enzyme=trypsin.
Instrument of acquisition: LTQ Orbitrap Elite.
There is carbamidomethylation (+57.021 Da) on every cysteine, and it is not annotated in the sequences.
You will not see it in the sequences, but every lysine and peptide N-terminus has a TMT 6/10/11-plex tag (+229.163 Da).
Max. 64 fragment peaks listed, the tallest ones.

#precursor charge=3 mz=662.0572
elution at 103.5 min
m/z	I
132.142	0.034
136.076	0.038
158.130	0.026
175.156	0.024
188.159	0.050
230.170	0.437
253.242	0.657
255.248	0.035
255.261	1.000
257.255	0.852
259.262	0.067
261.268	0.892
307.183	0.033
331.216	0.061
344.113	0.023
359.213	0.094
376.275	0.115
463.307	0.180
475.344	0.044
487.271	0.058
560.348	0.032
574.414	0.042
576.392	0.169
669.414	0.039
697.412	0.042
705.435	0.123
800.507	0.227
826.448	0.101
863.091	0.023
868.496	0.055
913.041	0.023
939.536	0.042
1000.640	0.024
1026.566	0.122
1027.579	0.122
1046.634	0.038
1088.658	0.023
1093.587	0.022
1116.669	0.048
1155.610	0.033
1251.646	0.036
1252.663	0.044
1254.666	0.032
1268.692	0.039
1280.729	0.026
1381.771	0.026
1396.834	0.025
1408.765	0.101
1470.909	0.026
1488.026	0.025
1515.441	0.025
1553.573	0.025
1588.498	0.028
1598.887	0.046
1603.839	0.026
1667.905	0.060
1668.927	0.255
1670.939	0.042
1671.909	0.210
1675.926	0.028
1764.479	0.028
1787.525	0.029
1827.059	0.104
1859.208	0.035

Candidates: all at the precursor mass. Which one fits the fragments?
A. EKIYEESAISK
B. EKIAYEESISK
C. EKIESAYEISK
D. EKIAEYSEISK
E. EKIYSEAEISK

C
Matched ions (b and y): 7 for A, 7 for B, 12 for C, 8 for D and 8 for E.

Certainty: 99%
Matched peaks: y1 = 376.275 | y2 = 463.307 | y3 = 576.392 | y4 = 705.435 | y5 = 868.496 | y6 = 939.536 | y7 = 1026.566 | y8 = 1155.610 | y9 = 1268.692 | b1 = 359.213 | b6 = 1116.669 | b8 = 1408.765 | a1 = 331.216 | Y immonium = 136.076 | cleaved tag = 230.170
Likely co-fragmented peptide: EAGPLEKPEVVK, 3+, precursor 661.74. Ions: y2 = 475.344 | b3 = 487.271 | y3 = 574.414 | b5 = 697.412 | y5 = 800.507 | b6 = 826.448